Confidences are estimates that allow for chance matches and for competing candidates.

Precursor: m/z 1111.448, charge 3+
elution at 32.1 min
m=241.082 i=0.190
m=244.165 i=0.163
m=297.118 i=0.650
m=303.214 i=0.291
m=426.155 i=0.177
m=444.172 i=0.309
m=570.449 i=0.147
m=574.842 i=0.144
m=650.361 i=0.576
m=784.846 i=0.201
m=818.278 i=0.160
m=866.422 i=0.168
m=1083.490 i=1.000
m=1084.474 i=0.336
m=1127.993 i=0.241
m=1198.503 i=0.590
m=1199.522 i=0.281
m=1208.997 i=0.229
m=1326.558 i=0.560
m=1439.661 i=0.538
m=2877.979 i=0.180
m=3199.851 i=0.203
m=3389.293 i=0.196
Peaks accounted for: 297.118 = b3-H2O; 303.214 = y2; 426.155 = b4-H2O; 444.172 = b4; 650.361 = y5; 784.846 = y13++; 866.422 = y7; 1083.490 = y9; 1084.474 = y19++; 1127.993 = y20++; 1198.503 = y10; 1326.558 = y11; 1439.661 = y12
Top hit: EGQEENETC(cam)SGGNENQELQDGC(cam)SEAFEKR with an M+1 precursor
Estimated probability: 85%
Elemental formula: C129H199N41O59S2
Explained intensity: 75%

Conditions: Material from Homo sapiens was analysed. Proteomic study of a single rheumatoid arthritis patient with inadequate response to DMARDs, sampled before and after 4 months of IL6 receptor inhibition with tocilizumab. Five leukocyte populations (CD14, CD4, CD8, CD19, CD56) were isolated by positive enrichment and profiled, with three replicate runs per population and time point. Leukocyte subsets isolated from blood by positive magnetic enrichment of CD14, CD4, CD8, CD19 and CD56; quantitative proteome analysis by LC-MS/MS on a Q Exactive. Experimental condition: clinical group: rheumatoid arthritis; material: CD4+ T cells; method: LC-MS/MS Q Exactive. Proteins were proteolysed with trypsin. How were the ions fragmented? By HCD.